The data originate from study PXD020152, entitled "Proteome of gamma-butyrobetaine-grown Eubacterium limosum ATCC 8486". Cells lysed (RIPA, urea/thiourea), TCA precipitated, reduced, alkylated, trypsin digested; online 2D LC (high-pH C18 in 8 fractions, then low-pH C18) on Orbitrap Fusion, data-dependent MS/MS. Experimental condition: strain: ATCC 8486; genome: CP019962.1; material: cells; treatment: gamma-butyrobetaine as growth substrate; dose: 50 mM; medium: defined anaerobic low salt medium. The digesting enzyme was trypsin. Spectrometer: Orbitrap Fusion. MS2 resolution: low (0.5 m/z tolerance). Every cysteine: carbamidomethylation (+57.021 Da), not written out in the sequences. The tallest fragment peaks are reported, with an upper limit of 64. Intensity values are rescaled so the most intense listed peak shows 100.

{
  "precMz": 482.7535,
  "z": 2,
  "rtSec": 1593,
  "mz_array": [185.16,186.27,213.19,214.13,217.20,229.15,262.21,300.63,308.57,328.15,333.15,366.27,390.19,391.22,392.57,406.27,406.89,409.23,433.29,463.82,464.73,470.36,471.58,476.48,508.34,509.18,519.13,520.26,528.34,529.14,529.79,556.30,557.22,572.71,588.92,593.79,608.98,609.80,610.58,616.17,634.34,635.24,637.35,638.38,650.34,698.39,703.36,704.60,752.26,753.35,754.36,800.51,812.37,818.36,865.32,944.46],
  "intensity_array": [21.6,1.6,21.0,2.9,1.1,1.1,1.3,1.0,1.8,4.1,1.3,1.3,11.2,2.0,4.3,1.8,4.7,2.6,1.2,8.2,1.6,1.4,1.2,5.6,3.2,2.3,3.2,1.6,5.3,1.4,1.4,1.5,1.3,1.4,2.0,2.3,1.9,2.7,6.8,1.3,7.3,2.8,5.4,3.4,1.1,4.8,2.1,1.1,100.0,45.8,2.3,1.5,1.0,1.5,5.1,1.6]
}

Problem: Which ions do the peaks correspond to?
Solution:
409.23: y3 +FDK
508.34: y4 +V
637.35: y5 +E
752.26: y6 +D
865.32: y7 +I
213.19: b2 +VI
328.15: b3 +D
703.36: b6 +EVF
185.16: a2
528.34: a5
753.35: y6 iso1

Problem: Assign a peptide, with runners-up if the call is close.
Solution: VIDEVFDK [very strong]

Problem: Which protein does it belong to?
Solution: V-type ATP synthase subunit E family protein (B2M23_17655, A0AAC9QWA5), residues 81 to 88 (shared; other genes: 1).